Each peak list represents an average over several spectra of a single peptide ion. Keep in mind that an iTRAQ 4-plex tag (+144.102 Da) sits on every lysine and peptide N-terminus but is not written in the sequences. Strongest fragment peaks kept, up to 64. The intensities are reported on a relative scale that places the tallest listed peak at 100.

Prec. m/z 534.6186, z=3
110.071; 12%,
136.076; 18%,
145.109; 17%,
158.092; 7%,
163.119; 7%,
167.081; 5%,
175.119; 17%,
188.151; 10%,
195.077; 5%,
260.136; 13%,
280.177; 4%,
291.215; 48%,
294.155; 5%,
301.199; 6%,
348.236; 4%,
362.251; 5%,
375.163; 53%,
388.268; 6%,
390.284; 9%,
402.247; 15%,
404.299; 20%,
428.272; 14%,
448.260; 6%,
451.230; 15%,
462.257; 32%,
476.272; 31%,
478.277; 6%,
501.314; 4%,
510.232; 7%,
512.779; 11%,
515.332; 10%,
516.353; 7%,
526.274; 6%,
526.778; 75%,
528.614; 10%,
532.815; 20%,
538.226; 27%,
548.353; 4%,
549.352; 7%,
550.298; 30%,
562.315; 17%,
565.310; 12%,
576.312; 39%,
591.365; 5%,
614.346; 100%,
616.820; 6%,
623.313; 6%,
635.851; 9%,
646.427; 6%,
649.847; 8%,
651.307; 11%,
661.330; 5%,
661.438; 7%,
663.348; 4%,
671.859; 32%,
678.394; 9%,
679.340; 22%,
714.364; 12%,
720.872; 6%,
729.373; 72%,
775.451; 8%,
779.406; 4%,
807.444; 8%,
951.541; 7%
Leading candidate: DDYIKEVFER - 99%
Backbone bonds with an ion: 9 of 9
Labelled peaks:
  175.12 y1
  451.23 y3
  550.30 y4
  679.34 y5
  951.54 y6
  476.27 y6²⁺
  532.82 y7²⁺
  614.35 y8²⁺
  671.86 y9²⁺
  260.14 b1
  375.16 b2
  538.23 b3
  651.31 b4
  462.26 b5²⁺
  526.78 b6²⁺
  576.31 b7²⁺
  649.85 b8²⁺
  714.36 b9²⁺
  158.09 y1-NH3
  661.33 y5-H2O
  663.35 y9-NH3²⁺
  510.23 a3
  623.31 a4
  528.61 p-H2O³⁺
  402.25 KE internal
  501.31 KEV internal
  515.33 IKE internal
  549.35 YIK internal
  678.39 YIKE internal
  136.08 immonium Y
  145.11 intact tag

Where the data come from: This sample is of Plasmodium falciparum origin. Fragmentation by HCD.